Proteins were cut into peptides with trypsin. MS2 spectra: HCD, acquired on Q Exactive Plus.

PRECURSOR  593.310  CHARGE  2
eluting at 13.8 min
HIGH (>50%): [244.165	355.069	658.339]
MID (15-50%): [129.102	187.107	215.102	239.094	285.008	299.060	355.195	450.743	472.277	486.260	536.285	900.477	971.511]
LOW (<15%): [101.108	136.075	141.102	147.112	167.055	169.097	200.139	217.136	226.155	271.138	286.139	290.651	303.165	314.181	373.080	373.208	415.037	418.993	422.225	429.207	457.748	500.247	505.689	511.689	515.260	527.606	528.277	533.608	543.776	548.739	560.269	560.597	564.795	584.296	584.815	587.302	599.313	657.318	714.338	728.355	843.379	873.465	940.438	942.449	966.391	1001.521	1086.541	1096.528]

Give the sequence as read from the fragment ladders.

Precursor m/z 593.310, charge 2+, neutral mass 1184.605 Da.

y ladder, read from the C-terminal end, beginning with water plus a proton (19.018):
y1 147.112: +128.094 = K
y2 244.165: +97.053 = P
y3 373.208: +129.043 = E
y4 472.277: +99.069 = V
y5 587.302: +115.025 = D
y6 658.339: +71.037 = A
y 900.477: +242.138 = tentatively E + L/I, or K + N, order unknown
y 971.511: +71.034 = A
y 1086.541: +115.030 = D
Intact peptide (MH+) less the final y ion: 99.07 = V

With a proton (1.007) as the starting point, the b ladder from the N-terminus reads:
b2 215.102: +214.095 = tentatively D + V, order unknown
b3 286.139: +71.037 = A
b 528.277: +242.138 = tentatively E + L/I, or K + N, order unknown
b 599.313: +71.036 = A
b 714.338: +115.025 = D
b 942.449: +228.111 = tentatively D + L/I, or E + V, or M + P, order unknown
From the last b ion to the whole peptide (MH+ - H2O): 225.15 = tentatively K + P, order unknown

What the steps support is VDA{242.138}ADVEPK; they leave the rest open.

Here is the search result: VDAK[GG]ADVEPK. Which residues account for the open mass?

242.138: K[GG], 242.138 by calculation
Its calculated mass is 1184.604 Da, and the precursor gives 1184.605.

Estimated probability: 0.99
Fragment matches: 101.11 = K immonium | 129.10 = y1-H2O | 147.11 = y1 | 187.11 = a2 | 215.10 = b2 | 226.16 = y2-H2O | 244.17 = y2 | 286.14 = b3 | 314.18 = internal AK[GG] | 355.20 = y3-H2O | 373.21 = y3 | 429.21 = internal DAK[GG] | 450.74 = y7++ | 472.28 = y4 | 486.26 = y8++ | 500.25 = internal DAK[GG]A | 528.28 = b4 | 543.78 = y9++ | 584.30 = prec-H2O++ | 587.30 = y5 | 599.31 = b5 | 658.34 = y6 | 714.34 = b6 | 900.48 = y7 | 942.45 = b8 | 971.51 = y8 | 1086.54 = y9